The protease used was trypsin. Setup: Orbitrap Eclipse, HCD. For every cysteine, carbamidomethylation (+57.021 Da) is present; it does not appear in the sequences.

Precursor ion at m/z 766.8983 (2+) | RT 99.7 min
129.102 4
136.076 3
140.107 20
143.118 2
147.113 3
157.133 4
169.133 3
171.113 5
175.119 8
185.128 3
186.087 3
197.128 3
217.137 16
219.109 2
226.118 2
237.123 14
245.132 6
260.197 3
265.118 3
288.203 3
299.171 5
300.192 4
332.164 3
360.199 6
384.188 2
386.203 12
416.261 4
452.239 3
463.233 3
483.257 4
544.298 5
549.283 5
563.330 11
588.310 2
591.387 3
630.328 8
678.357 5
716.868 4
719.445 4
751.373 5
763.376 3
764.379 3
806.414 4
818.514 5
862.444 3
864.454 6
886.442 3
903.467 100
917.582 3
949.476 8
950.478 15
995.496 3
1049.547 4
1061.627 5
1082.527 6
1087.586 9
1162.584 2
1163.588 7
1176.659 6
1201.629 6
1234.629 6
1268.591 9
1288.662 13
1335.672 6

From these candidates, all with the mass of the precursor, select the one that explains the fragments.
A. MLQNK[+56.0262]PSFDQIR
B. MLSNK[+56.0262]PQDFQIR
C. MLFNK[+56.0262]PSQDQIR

(B)
Series b and y, matched ions: 7 for A, 15 for B and 5 for C.

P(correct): 90%
Annotated peaks: 903.467 = y7+, 217.137 = a2+, 1288.662 = y10+, 386.203 = internal SNK[+56.0262], 563.330 = y4+, 1087.586 = y8+, 630.328 = b5+, 175.119 = y1+, 1201.629 = y9+, 245.132 = b2+, 299.171 = internal NK[+56.0262], 544.298 = y8++, 678.357 = y5+, 806.414 = y6+, 483.257 = internal SNK[+56.0262]P, 416.261 = y3+, 886.442 = y7-NH3+, 452.239 = y7++, 332.164 = b3+, 288.203 = y2+, 226.118 = internal PQ